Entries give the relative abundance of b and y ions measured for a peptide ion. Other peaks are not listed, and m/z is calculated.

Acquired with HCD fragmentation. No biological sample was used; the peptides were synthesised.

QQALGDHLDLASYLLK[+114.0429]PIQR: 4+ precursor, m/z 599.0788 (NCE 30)
175.12	4	y1
257.12	3	b2
257.16	12	y4²⁺
303.18	5	y2
378.23	13	y5²⁺
416.26	3	y3
434.77	10	y6²⁺
489.74	1	b9²⁺
491.31	5	y7²⁺
513.31	100	y4
546.28	2	b10²⁺
581.80	3	b11²⁺
625.31	7	b12²⁺
651.69	5	y16³⁺
706.84	3	b13²⁺
713.06	2	y18³⁺
755.45	28	y5
763.39	2	b14²⁺
868.54	20	y6
981.62	4	y7
1249.62	2	b12

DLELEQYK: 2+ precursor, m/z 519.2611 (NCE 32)
147.11	10	y1
229.12	51	b2
310.18	23	y2
358.16	15	b3
438.23	12	y3
471.24	2	b4
567.28	30	y4
680.36	57	y5
728.35	2	b6
809.40	100	y6

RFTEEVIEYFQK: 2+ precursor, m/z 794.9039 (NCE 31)
147.11	34	y1
275.17	31	y2
381.69	7	b6²⁺
422.24	34	y3
438.23	14	b7²⁺
502.76	17	b8²⁺
534.27	7	b4
584.29	3	b9²⁺
585.30	31	y4
663.31	21	b5
714.35	14	y5
762.38	41	b6
827.43	7	y6
875.46	34	b7
1004.50	100	b8
1167.57	59	b9
1314.64	38	b10
1442.70	17	b11

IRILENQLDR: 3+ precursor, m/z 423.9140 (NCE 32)
175.12	81	y1
192.14	1	b3²⁺
202.12	2	y3²⁺
248.68	1	b4²⁺
270.19	49	b2
290.15	100	y2
313.21	4	b5²⁺
370.23	5	b6²⁺
383.28	53	b3
403.23	87	y3
434.26	2	b7²⁺
496.36	60	b4
531.29	20	y4
578.83	2	y9²⁺
625.40	50	b5
645.33	13	y5
739.45	20	b6
774.37	2	y6
867.50	4	b7

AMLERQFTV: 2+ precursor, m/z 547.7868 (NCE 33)
118.09	12	y1
203.08	32	b2
219.13	27	y2
316.17	3	b3
366.20	2	y3
438.72	1	b7²⁺
601.31	12	b5
650.36	16	y5
729.37	20	b6
779.40	38	y6
876.44	25	b7
892.49	100	y7
977.49	9	b8
1023.53	6	y8

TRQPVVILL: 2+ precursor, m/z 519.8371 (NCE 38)
132.10	10	y1
242.14	2	b4²⁺
245.19	19	y2
258.16	4	b2
291.67	7	b5²⁺
341.21	4	b6²⁺
386.21	11	b3
397.75	1	b7²⁺
582.34	25	b5
681.40	100	b6
794.49	65	b7
907.57	7	b8

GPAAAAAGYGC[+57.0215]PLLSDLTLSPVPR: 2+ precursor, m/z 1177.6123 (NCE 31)
155.08	11	b2
175.12	4	y1
226.12	35	b3
272.17	29	y2
297.16	42	b4
368.19	55	b5
371.24	2	y3
439.23	67	b6
468.29	38	y4
510.27	32	b7
555.32	50	y5
567.29	18	b8
668.41	13	y6
704.41	3	y13²⁺
730.35	15	b9
769.46	17	y7
784.43	2	y14²⁺
787.37	6	b10
882.54	43	y8
947.40	13	b11
958.50	1	y18²⁺
997.57	14	y9
1084.60	40	y10
1157.54	3	b13
1197.68	21	y11
1270.62	2	b14
1310.77	6	y12
1407.82	100	y13
1472.68	2	b16
1567.85	22	y14
1624.87	67	y15
1787.94	22	y16
1844.96	47	y17
1915.99	27	y18
1987.03	12	y19

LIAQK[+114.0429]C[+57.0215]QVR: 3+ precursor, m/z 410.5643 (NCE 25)
175.12	12	y1
227.18	19	b2
274.19	8	y2
298.21	2	b3
402.25	11	y3
402.71	18	y5²⁺
466.74	12	y6²⁺
502.26	100	y7²⁺
558.80	30	y8²⁺
562.28	36	y4
804.41	42	y5
932.47	3	y6
1003.51	2	y7

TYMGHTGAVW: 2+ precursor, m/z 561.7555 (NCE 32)
205.10	100	y1
265.12	27	b2
304.17	13	y2
410.18	3	b8²⁺
533.27	3	y5
590.24	16	b5
670.33	5	y6
691.29	17	b6
727.35	8	y7
748.31	12	b7
819.35	89	b8
858.39	34	y8
918.41	51	b9
1021.46	4	y9

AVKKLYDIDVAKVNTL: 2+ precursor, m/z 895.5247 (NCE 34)
171.11	19	b2
233.15	31	y2
299.21	39	b3
347.19	14	y3
427.30	62	b4
523.80	41	b9²⁺
540.39	100	b5
573.33	9	b10²⁺
574.36	75	y5
645.39	47	y6
672.90	10	b12²⁺
703.45	50	b6
722.43	35	b13²⁺
744.46	21	y7
746.42	10	y13²⁺
779.45	28	b14²⁺
810.47	14	y14²⁺
818.48	36	b7
859.49	19	y8
931.56	29	b8
972.57	19	y9
1046.59	72	b9
1087.60	15	y10
1145.66	50	b10
1216.69	55	b11
1250.66	31	y11
1344.79	9	b12
1363.75	21	y12
1491.84	12	y13

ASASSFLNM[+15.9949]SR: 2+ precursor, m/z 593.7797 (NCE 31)
159.08	59	b2
175.12	9	y1
230.11	9	b3
262.15	19	y2
317.15	16	b4
318.66	4	y5²⁺
392.19	13	y6²⁺
404.18	3	b5
409.19	17	y3
435.71	7	y7²⁺
479.23	7	y8²⁺
514.75	3	y9²⁺
523.23	99	y4
551.25	3	b6
558.26	2	y10²⁺
636.31	100	y5
783.38	67	y6
870.41	67	y7
957.45	62	y8
1028.48	21	y9
1115.52	2	y10